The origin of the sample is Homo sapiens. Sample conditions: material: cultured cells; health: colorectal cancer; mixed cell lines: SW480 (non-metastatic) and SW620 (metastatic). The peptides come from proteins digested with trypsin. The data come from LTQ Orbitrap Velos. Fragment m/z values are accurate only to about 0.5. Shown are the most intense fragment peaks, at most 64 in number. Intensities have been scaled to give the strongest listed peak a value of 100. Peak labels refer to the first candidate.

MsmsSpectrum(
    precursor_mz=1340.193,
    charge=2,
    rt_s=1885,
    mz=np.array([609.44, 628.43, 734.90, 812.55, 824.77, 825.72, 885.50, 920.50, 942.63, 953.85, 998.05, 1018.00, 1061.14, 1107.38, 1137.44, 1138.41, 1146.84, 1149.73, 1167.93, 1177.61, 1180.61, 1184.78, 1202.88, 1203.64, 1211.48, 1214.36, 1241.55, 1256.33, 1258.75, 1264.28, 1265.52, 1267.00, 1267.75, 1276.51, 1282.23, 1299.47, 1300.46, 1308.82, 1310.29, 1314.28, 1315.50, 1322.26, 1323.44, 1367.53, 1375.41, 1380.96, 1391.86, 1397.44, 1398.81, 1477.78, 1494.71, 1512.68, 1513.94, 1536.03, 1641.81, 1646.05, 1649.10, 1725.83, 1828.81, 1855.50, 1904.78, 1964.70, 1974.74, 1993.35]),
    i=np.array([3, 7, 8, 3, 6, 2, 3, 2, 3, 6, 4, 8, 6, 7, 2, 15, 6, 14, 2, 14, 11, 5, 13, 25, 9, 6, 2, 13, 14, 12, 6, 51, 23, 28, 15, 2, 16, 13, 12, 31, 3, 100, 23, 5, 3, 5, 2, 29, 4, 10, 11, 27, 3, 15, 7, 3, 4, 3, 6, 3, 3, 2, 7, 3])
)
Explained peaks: y21++ 1146.84, y22++ 1211.48, b12-H2O or y11-H2O 1264.28, b23++ or y23-H2O++ 1267.00, y23++ 1276.51, y11 or b12 1282.23, y12 or b13 1397.44, b14 1512.68, b17 1855.50, y18-H2O 1904.78, a18 1964.70, b18-H2O 1974.74
First choice: KEEELQGALARGDDETLHKNNALK, 99%
PTMs: none
Molecular formula: C112H187N35O41
Calculated mass: 2678.3624 Da
Intensity explained: 27%
Bonds covered: 5 of 23
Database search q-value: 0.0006
From protein: Myosin-10 (MYH10, P35580)
Observed mass: 2678.371 Da
Residues whose order the peaks leave open: E4-D14, E15-L17, H18-K24